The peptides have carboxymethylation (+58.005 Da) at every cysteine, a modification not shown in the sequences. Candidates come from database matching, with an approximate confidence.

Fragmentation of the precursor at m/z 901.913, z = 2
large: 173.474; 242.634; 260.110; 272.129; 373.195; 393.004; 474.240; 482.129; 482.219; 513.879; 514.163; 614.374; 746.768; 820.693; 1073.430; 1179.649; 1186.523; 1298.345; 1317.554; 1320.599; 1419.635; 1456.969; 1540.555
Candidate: MQLIMLCYNPDFEK (confidence 90%)
Modifications: only the fixed ones
Chemical formula: C80H123N17O24S3
Calculated monoisotopic mass: 1801.8089 Da
Matched intensity: 28%
Bond coverage: 5 of 13
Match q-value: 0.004
Neutral mass: 1801.811 Da
Order not shown by the fragments: M1-Q2, C7-K14
Marked peaks: 260.110 -> b2; 373.195 -> b3; 1073.430 -> y8; 1186.523 -> y9; 1317.554 -> y10

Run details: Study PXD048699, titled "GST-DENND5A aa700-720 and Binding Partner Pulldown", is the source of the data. The biological source of the sample is Rattus norvegicus. Affinity pull-down from embryonic rat brain lysate using a GST-fusion of a DENND5A fragment (amino acids 700-720) to identify its binding partners, such as MUPP1 and PALS1. Proteins were digested with trypsin. Which instrument? Orbitrap Fusion.